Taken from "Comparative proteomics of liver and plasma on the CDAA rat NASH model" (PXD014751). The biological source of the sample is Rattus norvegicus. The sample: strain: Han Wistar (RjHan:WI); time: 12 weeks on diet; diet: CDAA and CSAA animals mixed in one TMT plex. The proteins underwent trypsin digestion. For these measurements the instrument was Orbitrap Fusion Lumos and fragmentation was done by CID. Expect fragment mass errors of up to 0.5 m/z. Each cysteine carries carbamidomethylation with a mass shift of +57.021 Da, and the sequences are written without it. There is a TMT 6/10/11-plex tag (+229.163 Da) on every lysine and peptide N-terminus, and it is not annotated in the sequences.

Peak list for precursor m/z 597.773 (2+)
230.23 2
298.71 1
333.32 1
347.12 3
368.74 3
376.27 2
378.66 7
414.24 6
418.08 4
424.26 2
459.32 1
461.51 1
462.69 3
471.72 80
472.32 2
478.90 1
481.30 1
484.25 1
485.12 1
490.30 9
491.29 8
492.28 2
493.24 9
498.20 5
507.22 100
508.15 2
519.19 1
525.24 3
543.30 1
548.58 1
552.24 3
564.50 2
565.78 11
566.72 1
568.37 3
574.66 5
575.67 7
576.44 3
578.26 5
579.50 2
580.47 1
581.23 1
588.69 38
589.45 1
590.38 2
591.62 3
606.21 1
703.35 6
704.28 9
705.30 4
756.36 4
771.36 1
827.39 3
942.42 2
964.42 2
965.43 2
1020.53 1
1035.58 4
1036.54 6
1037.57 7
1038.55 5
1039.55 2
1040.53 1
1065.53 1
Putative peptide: GHTACADAY [99%]
Modifications: only the fixed ones
Chemical formula: C47[13C]4H76N13[15N]O17S
Monoisotopic mass: 1193.5338 Da
Intensity explained: 57%
Backbone bonds with an ion: 5 of 8
Source protein: 5-oxoprolinase (Oplah, P97608)
Residues: 232-240
Organism: Rattus norvegicus
Measured neutral mass: 1193.531 Da
Cleavage: one end was not made by the enzyme
Stretches of unproven order: G1-H2, A4-C5, A8-Y9
Matched peaks:
230.23 2 none
298.71 1 none
333.32 1 none
347.12 3 none
368.74 3 none
376.27 2 none
378.66 7 none
414.24 6 none
418.08 4 none
424.26 2 b2
459.32 1 none
461.51 1 none
462.69 3 none
471.72 80 b7^2
472.32 2 none
478.90 1 none
481.30 1 none
484.25 1 none
485.12 1 none
490.30 9 none
491.29 8 none
492.28 2 none
493.24 9 none
498.20 5 none
507.22 100 b3-18 or b8^2
508.15 2 none
519.19 1 none
525.24 3 b3
543.30 1 none
548.58 1 none
552.24 3 none
564.50 2 none
565.78 11 none
566.72 1 none
568.37 3 a4
574.66 5 none
575.67 7 none
576.44 3 none
578.26 5 b4-18
579.50 2 none
580.47 1 none
581.23 1 none
588.69 38 precursor-18^2
589.45 1 none
590.38 2 none
591.62 3 none
606.21 1 none
703.35 6 none
704.28 9 none
705.30 4 none
756.36 4 b5
771.36 1 none
827.39 3 b6
942.42 2 none
964.42 2 none
965.43 2 none
1020.53 1 none
1035.58 4 none
1036.54 6 none
1037.57 7 none
1038.55 5 none
1039.55 2 none
1040.53 1 none
1065.53 1 none